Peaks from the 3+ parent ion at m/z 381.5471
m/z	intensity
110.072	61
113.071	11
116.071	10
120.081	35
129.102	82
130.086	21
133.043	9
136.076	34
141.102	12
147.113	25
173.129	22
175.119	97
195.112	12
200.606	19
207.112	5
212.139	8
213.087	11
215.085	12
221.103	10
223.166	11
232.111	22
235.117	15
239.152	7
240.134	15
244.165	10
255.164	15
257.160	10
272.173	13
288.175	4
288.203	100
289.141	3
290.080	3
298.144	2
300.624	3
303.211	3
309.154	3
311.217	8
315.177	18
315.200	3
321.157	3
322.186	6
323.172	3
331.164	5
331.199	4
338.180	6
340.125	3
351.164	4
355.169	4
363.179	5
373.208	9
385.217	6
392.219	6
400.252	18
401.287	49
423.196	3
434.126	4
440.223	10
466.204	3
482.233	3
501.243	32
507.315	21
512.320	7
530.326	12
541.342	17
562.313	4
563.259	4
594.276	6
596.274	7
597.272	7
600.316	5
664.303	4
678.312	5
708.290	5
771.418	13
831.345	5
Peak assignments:
ion	m/z
y1	175.119
b2-H2O	239.152
b2-NH3	240.134
b2	257.160
y2	288.203
b3	385.217
y3	401.287
b4-NH3	482.233
y4-H2O	512.320
y4	530.326
b5-NH3	596.274
Candidate: KQQNNELLR (prob. 99%)
Modified residues: none
Molecular formula: C47H83N17O16
Theoretical neutral mass: 1141.6204 Da
Backbone bonds with an ion: 6 of 8
Protein's organism: Apis mellifera
Neutral mass: 1141.619 Da
Order not fixed by the main ion series: K1-Q2

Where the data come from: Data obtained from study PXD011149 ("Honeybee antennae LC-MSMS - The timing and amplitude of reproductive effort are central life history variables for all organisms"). Sample species: Apis mellifera. Protein digestion was performed with trypsin. The data come from Q Exactive.